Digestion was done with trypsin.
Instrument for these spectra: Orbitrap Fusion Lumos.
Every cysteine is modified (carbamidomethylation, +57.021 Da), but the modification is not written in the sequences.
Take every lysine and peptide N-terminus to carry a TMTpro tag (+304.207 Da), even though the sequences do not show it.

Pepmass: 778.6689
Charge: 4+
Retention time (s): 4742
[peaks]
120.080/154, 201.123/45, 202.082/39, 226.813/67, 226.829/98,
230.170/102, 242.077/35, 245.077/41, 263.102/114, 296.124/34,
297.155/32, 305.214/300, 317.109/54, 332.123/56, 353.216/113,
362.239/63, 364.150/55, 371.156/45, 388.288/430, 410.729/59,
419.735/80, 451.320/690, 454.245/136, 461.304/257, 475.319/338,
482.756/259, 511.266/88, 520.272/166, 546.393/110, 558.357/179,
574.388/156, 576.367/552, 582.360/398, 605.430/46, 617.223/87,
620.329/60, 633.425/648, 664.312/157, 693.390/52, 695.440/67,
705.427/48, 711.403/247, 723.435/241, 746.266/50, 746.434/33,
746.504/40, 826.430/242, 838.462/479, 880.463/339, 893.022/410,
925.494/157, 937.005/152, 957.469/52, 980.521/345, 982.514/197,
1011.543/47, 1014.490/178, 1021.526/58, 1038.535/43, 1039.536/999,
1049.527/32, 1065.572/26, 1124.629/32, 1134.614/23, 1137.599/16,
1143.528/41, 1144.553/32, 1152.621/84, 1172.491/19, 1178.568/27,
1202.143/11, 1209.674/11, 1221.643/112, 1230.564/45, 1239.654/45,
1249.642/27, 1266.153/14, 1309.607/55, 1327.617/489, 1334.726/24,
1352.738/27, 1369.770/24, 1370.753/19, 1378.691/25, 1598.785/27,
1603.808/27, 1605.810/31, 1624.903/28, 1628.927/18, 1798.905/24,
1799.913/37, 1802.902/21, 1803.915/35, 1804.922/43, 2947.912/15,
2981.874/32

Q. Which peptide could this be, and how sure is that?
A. GLTFDSGGISIKPSEGMDEMK
Posterior probability: 0.99
Other candidates: none close

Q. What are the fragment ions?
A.
ion	m/z
b8	1039.54
y1	451.32
SIK internal	633.43
b3	576.37
y9	1327.62
b5	838.46
b12^2	893.02
y2	582.36
y12^2	980.52
y10^2	880.46
b2	475.32
intact tag	305.21
y3	711.40
y4	826.43
b4	723.44
b7	982.51
b3-H2O	558.36
y6	1014.49
b6	925.49
y9^2	664.31
imm(F)	120.08
y11^2	937.01
FD internal	263.10
b10-H2O	1221.64
IK internal	546.39
PSEGMD internal	617.22
b9	1152.62
a4	695.44
b1	362.24
b8-H2O	1021.53
y9-H2O	1309.61
TFD internal	364.15
DSGG internal	317.11
y5	957.47
y3-H2O	693.39
b4-H2O	705.43
a8	1011.54
y8	1230.56
PSEG internal	371.16
b10	1239.65
IS internal	201.12
y7	1143.53
DE internal	245.08
ISIK internal	746.50
SGG internal	202.08
KPSE internal	746.43
a9	1124.63
b11	1352.74
y14^2	1065.57
b11-H2O	1334.73
b9-H2O	1134.61
y16^2	1137.60